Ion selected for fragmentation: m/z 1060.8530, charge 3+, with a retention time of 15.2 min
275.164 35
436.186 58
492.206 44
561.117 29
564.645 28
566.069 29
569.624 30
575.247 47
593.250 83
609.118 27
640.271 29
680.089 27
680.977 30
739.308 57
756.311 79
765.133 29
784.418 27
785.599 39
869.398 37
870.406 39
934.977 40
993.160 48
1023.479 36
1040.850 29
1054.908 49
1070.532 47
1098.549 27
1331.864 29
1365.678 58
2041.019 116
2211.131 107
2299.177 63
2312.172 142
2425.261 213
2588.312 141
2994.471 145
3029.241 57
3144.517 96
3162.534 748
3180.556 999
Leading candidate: GEFTGTYITAVTATSNEIKESPLHGTQNTI
Confidence: fairly high, 90%
Molecular formula: C138H218N36O50 | Calculated monoisotopic mass: 3179.5623 Da | Precursor error: -7.9 ppm | Matched intensity: 58% | Cleavages seen: 9 of 29 | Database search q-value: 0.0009
Peak assignments:
492.206: b5
575.247: b6-H2O
593.250: b6
756.311: b7
869.398: b8
870.406: b8+i
934.977: y17^2
1023.479: b10-H2O
1070.532: y20^2
2041.019: y19
2211.131: y21
2312.172: y22
2425.261: y23
2588.312: y24
2994.471: y28
3180.556: precursor

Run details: Species sampled: Homo sapiens. Protein cleavage by trypsin. The instrument was timsTOF Pro, and the fragmentation method was CID.